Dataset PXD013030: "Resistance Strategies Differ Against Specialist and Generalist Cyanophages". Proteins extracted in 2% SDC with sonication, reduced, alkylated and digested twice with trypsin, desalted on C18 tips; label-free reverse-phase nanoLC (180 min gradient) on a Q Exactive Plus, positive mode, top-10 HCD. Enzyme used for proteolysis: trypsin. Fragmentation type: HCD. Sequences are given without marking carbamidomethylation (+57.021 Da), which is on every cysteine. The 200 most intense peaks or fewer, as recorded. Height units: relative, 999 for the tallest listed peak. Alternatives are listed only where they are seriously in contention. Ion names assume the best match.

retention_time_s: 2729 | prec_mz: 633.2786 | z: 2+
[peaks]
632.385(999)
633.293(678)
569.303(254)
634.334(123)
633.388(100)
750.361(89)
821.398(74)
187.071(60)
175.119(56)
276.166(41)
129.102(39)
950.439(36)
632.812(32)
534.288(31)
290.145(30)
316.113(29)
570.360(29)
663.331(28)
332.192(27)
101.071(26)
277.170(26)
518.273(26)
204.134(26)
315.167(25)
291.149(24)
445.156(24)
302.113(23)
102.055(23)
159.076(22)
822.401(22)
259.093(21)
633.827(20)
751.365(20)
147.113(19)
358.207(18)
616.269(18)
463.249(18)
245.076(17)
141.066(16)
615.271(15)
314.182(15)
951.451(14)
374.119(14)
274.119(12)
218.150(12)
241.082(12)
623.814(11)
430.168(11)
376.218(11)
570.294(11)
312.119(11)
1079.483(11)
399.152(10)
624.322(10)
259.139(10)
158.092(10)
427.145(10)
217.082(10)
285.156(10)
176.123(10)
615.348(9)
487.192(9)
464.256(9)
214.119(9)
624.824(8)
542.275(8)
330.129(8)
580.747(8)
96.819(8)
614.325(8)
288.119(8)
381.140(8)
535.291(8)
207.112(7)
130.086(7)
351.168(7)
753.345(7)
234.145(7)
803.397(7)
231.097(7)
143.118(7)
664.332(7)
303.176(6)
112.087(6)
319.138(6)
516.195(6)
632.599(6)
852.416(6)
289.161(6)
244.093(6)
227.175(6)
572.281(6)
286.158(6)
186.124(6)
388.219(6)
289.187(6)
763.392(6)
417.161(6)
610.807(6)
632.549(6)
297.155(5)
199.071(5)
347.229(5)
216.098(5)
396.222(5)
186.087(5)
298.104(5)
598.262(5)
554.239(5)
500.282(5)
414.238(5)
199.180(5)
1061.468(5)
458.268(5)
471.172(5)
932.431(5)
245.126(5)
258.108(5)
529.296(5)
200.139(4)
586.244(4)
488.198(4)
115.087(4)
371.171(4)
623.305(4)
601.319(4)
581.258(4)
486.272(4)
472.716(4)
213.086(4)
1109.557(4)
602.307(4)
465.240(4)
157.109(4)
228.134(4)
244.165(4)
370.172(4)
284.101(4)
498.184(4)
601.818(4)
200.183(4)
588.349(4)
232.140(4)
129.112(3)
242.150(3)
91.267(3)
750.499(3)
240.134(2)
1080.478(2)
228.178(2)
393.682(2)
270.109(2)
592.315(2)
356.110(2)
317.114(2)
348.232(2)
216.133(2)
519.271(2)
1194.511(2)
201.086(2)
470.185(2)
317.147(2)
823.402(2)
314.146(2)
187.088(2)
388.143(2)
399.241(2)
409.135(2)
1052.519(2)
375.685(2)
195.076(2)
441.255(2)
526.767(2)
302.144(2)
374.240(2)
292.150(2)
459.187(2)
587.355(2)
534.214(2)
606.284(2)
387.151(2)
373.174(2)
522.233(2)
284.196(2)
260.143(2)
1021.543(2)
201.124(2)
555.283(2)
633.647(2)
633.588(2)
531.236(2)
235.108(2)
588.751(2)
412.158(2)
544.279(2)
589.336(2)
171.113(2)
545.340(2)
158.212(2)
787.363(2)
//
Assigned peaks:
y1+ +K	147.113
y2+ +A	218.150
y3+ +A	289.187
y4+ +S	376.218
y5+ +S	463.249
y6+ +A	534.288
y7+ +E	663.331
y8+ +S	750.361
y8++	375.685
y9+ +A	821.398
y10+ +E	950.439
y11+ +E	1079.483
y12+ +D	1194.511
b2+ +AD	187.071
b3+ +E	316.113
b4+ +E	445.156
b5+ +A	516.195
y1-H2O+	129.102
y1-NH3+	130.086
y2-H2O+	200.139
y2-NH3+	201.124
y4-H2O+	358.207
y10-H2O+	932.431
y11-H2O+	1061.468
y11-H2O++	531.236
y12-H2O++	588.751
b3-H2O+	298.104
b4-H2O+	427.145
b5-H2O+	498.184
a2+	159.076
a3+	288.119
a4+	417.161
a5+	488.198
internal EEA-H2O	312.119
internal ASSA	317.147
internal EEA	330.129
internal DEE-H2O	356.110
internal DEE	374.119
imm(E)	102.055
b3+ isotope	317.114
y5+ isotope	464.256
y6+ isotope	535.291
y7+ isotope	664.332
y8+ isotope	751.365
y9+ isotope	822.401
y9+ 2nd isotope	823.402
y10+ isotope	951.451
y11+ isotope	1080.478
What it could be:
#1 ADEEASEASSAAK - confident
Chemical formula: C49H80N14O25; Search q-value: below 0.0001